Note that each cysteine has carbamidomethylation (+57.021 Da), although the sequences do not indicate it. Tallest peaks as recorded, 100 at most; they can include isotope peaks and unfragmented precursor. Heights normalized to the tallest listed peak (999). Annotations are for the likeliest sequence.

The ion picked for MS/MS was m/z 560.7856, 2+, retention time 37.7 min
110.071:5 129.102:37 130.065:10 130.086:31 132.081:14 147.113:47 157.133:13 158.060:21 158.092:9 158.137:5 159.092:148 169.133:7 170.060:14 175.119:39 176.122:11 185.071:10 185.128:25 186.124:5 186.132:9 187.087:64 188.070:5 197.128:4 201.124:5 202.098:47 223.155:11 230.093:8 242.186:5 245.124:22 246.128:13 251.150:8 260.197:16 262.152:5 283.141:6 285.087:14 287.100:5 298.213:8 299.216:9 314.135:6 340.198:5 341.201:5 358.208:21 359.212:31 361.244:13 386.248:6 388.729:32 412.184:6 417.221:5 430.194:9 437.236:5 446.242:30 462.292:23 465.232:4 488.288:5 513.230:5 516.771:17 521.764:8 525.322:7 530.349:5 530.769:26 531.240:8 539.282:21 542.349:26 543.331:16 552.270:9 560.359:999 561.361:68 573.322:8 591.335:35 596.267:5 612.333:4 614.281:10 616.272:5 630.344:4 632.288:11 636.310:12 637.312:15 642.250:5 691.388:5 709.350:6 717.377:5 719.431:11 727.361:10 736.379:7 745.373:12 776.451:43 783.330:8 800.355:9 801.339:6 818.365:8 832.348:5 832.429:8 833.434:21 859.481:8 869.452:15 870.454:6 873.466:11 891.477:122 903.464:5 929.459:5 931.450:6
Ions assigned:
129.102 → y1-H2O
130.086 → y1-NH3
147.113 → y1
159.092 → imm W
186.124 → int. GK
202.098 → a1
230.093 → b1
242.186 → y2-H2O
260.197 → y2
361.244 → y3
388.729 → y7++
430.194 → int. DGKE
437.236 → y8-H2O++
446.242 → y8++
462.292 → y4
552.270 → prec-NH3++
573.322 → y5-H2O
591.335 → y5
642.250 → b5-NH3
719.431 → y6
776.451 → y7
873.466 → y8-H2O
891.477 → y8
Interpretation: [+43.0058]-WDGKETTIK (confident)
Elemental formula: C49H77N13O17; Precursor mass error: +0.5 ppm; Backbone bonds with an ion: 8 of 8; Protein: Myelin P2 protein (PMP2, P02689); Species: Homo sapiens; Precursor neutral mass: 1119.557 Da; Order taken from the database: none

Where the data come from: Taxonomy: Homo sapiens. Sample conditions: clinical group: histologically normal; time: adult; material: spinal cord; extract: basic reversed-phase peptide fractionation; method: basic reversed-phase fractionation, LTQ Orbitrap Elite; fraction: 20. The digestion used trypsin. Ions fragmented via HCD.